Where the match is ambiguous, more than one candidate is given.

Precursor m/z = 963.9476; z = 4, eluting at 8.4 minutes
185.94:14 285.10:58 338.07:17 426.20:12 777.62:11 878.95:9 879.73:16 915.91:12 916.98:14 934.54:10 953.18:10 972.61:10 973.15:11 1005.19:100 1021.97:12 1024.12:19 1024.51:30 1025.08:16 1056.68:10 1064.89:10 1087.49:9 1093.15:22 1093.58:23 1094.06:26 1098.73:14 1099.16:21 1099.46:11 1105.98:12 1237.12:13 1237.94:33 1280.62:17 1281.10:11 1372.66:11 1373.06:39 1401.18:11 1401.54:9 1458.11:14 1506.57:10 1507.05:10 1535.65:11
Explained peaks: 777.62 -> y_13^2+ | 1064.89 -> y_19^2+ | 1237.12 -> y_23^2+ | 1280.62 -> y_24^2+ | 1373.06 -> y_26^2+ | 1401.18 -> y_27^2+ | 934.54 -> y_27^3+ | 1458.11 -> y_29^2+ | 972.61 -> y_29^3+ | 1507.05 -> y_30^2+ | 1005.19 -> y_30^3+ | 1024.12 -> y_31^3+ | 185.94 -> b_2 | 285.10 -> b_3 | 1093.15 -> b_25^2+ | 426.20 -> b_5-NH3 | 1024.51 -> a_12 | 338.07 -> b_4-H2O or y_5^2+ | 1535.65 -> y_13-H2O or y_31^2+
Likeliest peptide: NAVASVQNGPGGGPSSSSIGSASKSDESSTEETDKSRER
P(correct): 90%
Also possible: none
Bonds covered: 12 of 38; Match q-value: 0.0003; Source protein: THO complex subunit 2 (THOC2, Q8NI27); Protein's organism: Homo sapiens; Measured neutral mass: 3851.761 Da; Order not shown by the fragments: N1-A2, A4-N8, P14-S15, S17-G20, S21-S25, E27-R39

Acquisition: In terms of species, the sample is from Homo sapiens. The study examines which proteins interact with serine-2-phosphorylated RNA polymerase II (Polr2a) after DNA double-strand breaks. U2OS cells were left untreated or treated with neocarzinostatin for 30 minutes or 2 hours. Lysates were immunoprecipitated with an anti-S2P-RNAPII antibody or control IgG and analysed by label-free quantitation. The sample was digested using trypsin. Tandem mass spectra were obtained on Orbitrap Fusion Lumos by means of HCD fragmentation. Fragment tolerance: 0.5 m/z.